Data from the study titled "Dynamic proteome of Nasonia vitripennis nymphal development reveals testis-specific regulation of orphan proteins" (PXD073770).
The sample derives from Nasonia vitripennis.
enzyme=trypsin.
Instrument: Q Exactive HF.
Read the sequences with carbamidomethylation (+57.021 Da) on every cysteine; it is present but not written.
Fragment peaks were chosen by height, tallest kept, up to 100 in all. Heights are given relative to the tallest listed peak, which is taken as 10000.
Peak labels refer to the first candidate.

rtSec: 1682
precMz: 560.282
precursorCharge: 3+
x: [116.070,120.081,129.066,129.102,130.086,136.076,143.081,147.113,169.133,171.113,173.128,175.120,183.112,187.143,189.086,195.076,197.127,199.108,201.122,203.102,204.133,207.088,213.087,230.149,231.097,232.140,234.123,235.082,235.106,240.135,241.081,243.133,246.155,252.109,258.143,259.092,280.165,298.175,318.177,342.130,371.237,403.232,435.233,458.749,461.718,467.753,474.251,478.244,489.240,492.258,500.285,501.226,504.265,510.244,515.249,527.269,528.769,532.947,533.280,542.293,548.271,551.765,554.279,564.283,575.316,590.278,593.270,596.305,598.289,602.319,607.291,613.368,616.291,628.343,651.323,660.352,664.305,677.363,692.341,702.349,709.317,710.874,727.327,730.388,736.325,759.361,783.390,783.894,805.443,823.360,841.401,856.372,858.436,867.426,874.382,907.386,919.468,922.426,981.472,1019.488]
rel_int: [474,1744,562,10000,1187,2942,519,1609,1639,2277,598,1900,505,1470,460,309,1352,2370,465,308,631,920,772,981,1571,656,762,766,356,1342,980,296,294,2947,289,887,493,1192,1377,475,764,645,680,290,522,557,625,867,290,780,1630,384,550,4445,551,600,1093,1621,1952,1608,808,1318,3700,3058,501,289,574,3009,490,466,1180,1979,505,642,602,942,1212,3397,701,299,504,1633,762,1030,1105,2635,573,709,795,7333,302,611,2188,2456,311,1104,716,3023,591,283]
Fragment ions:
175.120: y1
231.097: a2
241.081: b2-H2O
259.092: b2
342.130: b3-H2O
371.237: y3-CH4SO
403.232: y6^2+
435.233: y3
458.749: y7-H2O^2+
467.753: y7^2+
474.251: y12^3+
554.279: prec-H2O^3+
564.283: y4
596.305: y10^2+
598.289: b6-H2O
613.368: y5-CH4SO
616.291: b6
660.352: y11^2+
677.363: y5
710.874: y12^2+
727.327: b7-H2O
856.372: b8-H2O
874.382: b8
Suggested sequence: EETKGAEEKLEM[Oxidation]IR
Estimated confidence: 99%
Next best: none in contention
Modified residues: oxidation on M12 | Calculated monoisotopic mass: 1677.8244 Da | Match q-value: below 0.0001 | Protein: 14-3-3 protein epsilon (100114066, A0A7M7H8P9) | Protein's organism: Nasonia vitripennis | Observed mass: 1677.824 Da | Order taken from the database: G5-A6, M12-I13
Likely also present: TPVSEDM[Oxidation]LGR [z=2] - b2 199.108, y2 232.140, b3 298.175, y4 492.258, y6 736.325, y7 823.360, y8 922.426